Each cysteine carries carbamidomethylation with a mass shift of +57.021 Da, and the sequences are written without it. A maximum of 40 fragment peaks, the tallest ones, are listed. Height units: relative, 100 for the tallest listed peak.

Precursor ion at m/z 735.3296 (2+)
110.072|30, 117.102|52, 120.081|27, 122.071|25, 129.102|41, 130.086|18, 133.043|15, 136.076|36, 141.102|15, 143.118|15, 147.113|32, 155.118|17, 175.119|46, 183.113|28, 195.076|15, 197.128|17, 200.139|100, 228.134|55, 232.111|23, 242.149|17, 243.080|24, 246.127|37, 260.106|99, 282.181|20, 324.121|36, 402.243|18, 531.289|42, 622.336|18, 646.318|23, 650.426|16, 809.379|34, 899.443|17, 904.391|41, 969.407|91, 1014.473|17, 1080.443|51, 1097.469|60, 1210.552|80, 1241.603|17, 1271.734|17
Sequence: VCLQCYDELNR
Probability correct: 0.99
Chemical formula: C60H96N18O21S2; Theoretical neutral mass: 1468.6439 Da; Matched intensity: 57%; Precursor neutral mass: 1468.645 Da; Stretches of unproven order: V1-C2, L9-N10
Peak labels: y1 at 175.119, y3 at 402.243, y4 at 531.289, y5 at 646.318, y6 at 809.379, y7 at 969.407, y8 at 1097.469, y9 at 1210.552, b2 at 260.106, y8-NH3 at 1080.443, a2 at 232.111, int LN-CO at 200.139, int LN at 228.134, int LQ at 242.149, immonium C(cam) at 133.043, immonium Y at 136.076

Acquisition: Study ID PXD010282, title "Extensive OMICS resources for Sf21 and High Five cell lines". Species in the dataset: Spodoptera frugiperda and Trichoplusia ni. Recorded for this sample: strain: Sf21; material: cells; extract: tryptic peptides, high pH reversed-phase prefractionated; method: MaxQuant Andromeda peak list, HCD FTMS. The proteins had been digested by trypsin. The software merged each recognised isotope cluster into one peak at charge 1.